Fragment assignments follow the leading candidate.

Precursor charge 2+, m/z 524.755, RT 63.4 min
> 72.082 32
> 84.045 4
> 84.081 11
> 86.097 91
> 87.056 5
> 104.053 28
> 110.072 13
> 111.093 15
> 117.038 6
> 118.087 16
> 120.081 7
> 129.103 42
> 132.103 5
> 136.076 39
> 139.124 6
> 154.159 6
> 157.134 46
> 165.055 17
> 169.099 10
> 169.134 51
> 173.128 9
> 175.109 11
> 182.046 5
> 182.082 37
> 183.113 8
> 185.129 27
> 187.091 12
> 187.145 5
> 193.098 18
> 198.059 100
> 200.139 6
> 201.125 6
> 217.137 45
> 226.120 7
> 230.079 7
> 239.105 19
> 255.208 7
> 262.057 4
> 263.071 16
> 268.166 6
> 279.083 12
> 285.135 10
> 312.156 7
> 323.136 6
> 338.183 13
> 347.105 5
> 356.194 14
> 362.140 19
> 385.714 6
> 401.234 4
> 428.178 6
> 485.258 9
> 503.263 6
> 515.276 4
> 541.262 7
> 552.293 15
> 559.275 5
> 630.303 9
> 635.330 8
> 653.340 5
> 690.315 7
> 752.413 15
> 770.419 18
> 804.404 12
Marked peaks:
Imm-V 72.082
Imm-M 104.053
y7 770.419
y1 118.087
y7-18 752.413
y3 356.194
y3-18 338.183
Imm-H 110.072
b2 279.083
y4-18 485.258
Imm-F 120.081
y4 503.263
y2-18 201.125
y7^2+ 385.714
Hits:
- MM[Oxidation]PAVFHTV 65%
- M[Oxidation]MPAVFHTV 30%
Localization is not certain.
Taxon: Homo sapiens
Precursor neutral mass: 1047.495 Da

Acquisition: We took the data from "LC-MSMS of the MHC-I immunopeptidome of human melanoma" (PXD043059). The biological source of the sample is Homo sapiens. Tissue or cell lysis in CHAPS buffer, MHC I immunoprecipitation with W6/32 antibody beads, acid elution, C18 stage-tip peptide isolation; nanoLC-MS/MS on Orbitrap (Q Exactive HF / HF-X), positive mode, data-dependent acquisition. Conditions of this sample: extract: MHC class I immunoprecipitated peptides. Digestion protocol: none (no protease).